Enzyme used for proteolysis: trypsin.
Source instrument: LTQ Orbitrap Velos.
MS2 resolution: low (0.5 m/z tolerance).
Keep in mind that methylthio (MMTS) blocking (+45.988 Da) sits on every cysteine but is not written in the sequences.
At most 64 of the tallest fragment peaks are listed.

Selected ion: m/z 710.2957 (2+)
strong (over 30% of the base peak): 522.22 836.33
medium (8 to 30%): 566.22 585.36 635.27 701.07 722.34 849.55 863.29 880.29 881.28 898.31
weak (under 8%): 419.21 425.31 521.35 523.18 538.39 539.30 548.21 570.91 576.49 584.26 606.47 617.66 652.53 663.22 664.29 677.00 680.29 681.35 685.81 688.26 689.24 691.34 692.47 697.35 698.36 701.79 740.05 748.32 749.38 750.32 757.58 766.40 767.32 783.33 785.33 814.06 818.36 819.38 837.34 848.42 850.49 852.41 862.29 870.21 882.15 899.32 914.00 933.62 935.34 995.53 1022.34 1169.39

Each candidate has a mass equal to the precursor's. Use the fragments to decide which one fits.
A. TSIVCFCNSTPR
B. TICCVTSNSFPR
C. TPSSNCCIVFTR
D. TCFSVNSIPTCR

Answer: D
The matched b and y ions number 2 for A, 2 for B, 5 for C and 14 for D.

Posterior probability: 0.99
Fragment assignments:
* 522.22 = y4
* 523.18 = y4 13C
* 566.22 = b5-18
* 584.26 = b5
* 585.36 = y10^2+
* 635.27 = y5
* 680.29 = b6-18
* 698.36 = b6
* 701.07 = prec-18^2+
* 722.34 = y6
* 767.32 = b7-18
* 785.33 = b7
* 818.36 = y7-18
* 836.33 = y7
* 837.34 = y7 13C
* 880.29 = b8-18
* 898.31 = b8
* 899.32 = b8 13C
* 935.34 = y8
* 995.53 = b9